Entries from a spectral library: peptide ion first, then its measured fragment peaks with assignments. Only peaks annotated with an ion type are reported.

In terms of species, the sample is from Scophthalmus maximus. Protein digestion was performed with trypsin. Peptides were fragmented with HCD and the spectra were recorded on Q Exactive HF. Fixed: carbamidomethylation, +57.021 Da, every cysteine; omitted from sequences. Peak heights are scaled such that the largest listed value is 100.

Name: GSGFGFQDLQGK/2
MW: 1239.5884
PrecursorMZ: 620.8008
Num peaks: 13
120.0807 89 imm F
129.1025 23 y1-H2O
147.1127 17 y1
184.0719 28 b3-H2O
204.1343 39 y2
332.1935 15 y3
445.2752 13 y4
560.3043 26 y5
671.3372 16 y6-NH3
688.3644 29 y6
835.4285 25 y7
892.4520 100 y8
1039.5333 11 y9
Confidence in the match: very high, 99%

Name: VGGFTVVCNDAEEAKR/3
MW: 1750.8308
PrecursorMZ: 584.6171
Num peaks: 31
120.0807 48 imm F
129.1021 42 a2
133.0433 14 imm C(cam)
157.0968 46 b2
173.1283 26 internal-TV-CO
175.1189 30 y1
201.1237 25 internal-TV
214.1184 32 b3
260.1070 12 internal-VC
262.1188 11 internal-GGF
288.1341 12 internal-GFT-H2O
306.1467 13 internal-GFT
363.1686 15 internal-GGFT
444.2228 28 b5-H2O
462.2333 17 b5
503.2966 19 y4
538.2319 15 y9-NH3++
543.2942 14 b6-H2O
546.7407 52 y9++
596.2749 95 y10++
632.3372 19 y5
645.8077 42 y11++
696.3329 59 y12++
703.3762 30 y6
798.3728 26 y14++
817.8837 12 y15-H2O++
818.3958 37 y7
826.8879 62 y15++
932.4443 53 y8
1092.4723 100 y9
1191.5441 76 y10
Confidence in the match: very high, 99%

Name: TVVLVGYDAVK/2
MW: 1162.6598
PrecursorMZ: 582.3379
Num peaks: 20
129.1022 12 y1-H2O
130.0865 3 y1-NH3
136.0757 8 imm Y
147.1128 8 y1
173.1285 100 a2
183.1136 4 b2-H2O
185.1648 19 internal-VL-CO
201.1235 85 b2
213.1600 16 internal-VL
300.1917 35 b3
317.2186 7 y3
395.2642 4 b4-H2O
407.1562 7 internal-GYDA
413.2764 9 b4
432.2451 6 y4
595.3099 5 y5
652.3301 48 y6
751.3992 59 y7
864.4832 48 y8
963.5511 62 y9
Confidence in the match: very high, 99%

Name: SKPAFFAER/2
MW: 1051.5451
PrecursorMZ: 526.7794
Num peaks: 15
120.0803 2 imm F
141.1019 6 internal-PA-CO
169.0971 10 internal-PA
175.1187 10 y1
198.1232 8 b2-H2O
199.1074 2 b2-NH3
216.1341 19 b2
316.1653 3 internal-PAF
375.1977 2 y3
419.2161 31 y7++
522.2664 6 y4
669.3336 18 y5
740.3725 15 y6
820.4043 3 y7-NH3
837.4249 100 y7
Confidence in the match: very high, 99%

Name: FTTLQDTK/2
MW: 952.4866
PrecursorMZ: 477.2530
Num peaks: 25
120.0808 100 imm F
129.1024 8 y1-H2O
130.0862 4 y1-NH3
147.1128 8 y1
187.1443 4 internal-TL-CO
215.1396 4 internal-TL
221.1286 48 a2
230.1493 3 y2-H2O
231.1129 10 b2-H2O
244.0928 4 internal-QD
248.1607 27 y2
249.1239 16 b2
332.1599 7 b3-H2O
357.1763 3 internal-LQD
363.1878 10 y3
458.2230 4 internal-TLQD
473.2337 5 y4-H2O
474.2181 6 y4-NH3
491.2454 15 y4
604.3301 19 y5
687.3710 5 y6-H2O
688.3535 3 y6-NH3
705.3774 74 y6
788.4164 4 y7-H2O
806.4266 34 y7
Confidence in the match: very high, 99%